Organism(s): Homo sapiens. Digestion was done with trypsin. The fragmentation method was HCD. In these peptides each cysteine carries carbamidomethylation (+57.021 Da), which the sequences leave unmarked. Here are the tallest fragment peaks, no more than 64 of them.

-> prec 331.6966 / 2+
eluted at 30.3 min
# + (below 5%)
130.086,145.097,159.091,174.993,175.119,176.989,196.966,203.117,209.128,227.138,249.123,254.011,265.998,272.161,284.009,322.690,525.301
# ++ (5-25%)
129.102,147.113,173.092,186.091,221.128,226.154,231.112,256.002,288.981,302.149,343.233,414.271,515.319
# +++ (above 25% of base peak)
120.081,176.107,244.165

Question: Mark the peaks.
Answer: imm. F (120.081); y2 (244.165); a2 (221.128); y5 (515.319); y2-18 (226.154); y4 (414.271); y1-18 (129.102); y1 (147.113); b2-18 (231.112); b3-18 (302.149); y3 (343.233); internal TA (173.092); y1-17 (130.086); b2 (249.123); internal TA-28 (145.097); y2-17 (227.138); internal TAV (272.161); parent-18^2 (322.690)

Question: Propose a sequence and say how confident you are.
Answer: FTAVPK
Confidence in the match: 0.99
Also possible: none

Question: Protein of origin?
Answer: Histo-blood group ABO system transferase (ABO, P16442), residues 341 to 346; it is shared, with other genes numbering 1.

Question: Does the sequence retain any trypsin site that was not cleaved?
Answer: No missed sites.

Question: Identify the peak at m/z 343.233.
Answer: The ion y3 gives the peak at m/z 343.233; it corresponds to the last 3 residues (VPK), charge 1+.